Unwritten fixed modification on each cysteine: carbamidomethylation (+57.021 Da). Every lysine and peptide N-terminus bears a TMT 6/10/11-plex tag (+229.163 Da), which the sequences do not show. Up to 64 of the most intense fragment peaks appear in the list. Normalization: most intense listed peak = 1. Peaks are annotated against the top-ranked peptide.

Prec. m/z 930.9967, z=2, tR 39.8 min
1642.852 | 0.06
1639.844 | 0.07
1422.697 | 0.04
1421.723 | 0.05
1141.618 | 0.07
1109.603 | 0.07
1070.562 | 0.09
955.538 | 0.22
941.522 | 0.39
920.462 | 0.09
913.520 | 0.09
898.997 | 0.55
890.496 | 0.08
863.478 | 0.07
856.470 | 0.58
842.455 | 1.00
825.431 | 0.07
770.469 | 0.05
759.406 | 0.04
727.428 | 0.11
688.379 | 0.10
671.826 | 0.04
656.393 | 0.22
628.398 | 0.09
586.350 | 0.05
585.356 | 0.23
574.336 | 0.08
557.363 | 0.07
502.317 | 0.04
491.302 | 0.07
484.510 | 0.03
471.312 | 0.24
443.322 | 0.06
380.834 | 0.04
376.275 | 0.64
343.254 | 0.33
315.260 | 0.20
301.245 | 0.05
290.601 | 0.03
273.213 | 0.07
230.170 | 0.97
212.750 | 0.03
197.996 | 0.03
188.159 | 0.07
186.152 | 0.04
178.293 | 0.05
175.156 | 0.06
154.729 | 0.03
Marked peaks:
376.275: y1 +K
491.302: y2 +D
920.462: y6
343.254: b1 +L
471.312: b2 +Q
585.356: b3 +N
656.393: b4 +A
727.428: b5 +A
842.455: b6 +D
941.522: b7 +V
1109.603: b9 +PA
574.336: y3-CH4SO
688.379: y4-CH4SO
856.470: y6-CH4SO
955.538: y7-CH4SO
1070.562: y8-CH4SO
825.431: b6-NH3
1421.723: b12-CH4SO
315.260: a1
557.363: a3
628.398: a4
898.997: precursor-CH4SO++
230.170: whole tag
Top hit: LQNAADVPANM[+15.9949]DK
Reliability: very high, 99%
Modifications: oxidation on M11; Bonds covered: 10 of 12; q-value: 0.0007; Protein: Cytosolic purine 5'-nucleotidase (Nt5c2, Q3V1L4); Position in protein: 9-21; Protein's organism: Mus musculus; Neutral mass: 1859.979 Da; Residues whose order the peaks leave open: P8-A9, N10-M11

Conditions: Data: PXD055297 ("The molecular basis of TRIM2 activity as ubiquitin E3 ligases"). Species listed for the study: Homo sapiens and Mus musculus. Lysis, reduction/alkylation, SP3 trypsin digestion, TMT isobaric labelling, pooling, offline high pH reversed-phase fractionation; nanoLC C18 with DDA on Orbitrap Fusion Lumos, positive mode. Sample details: method: TMT isobaric labelling, high pH reversed-phase fractionation, nanoLC-MS/MS DDA; fraction: fraction 11. Digestion was done with trypsin. MS/MS fragmentation: HCD.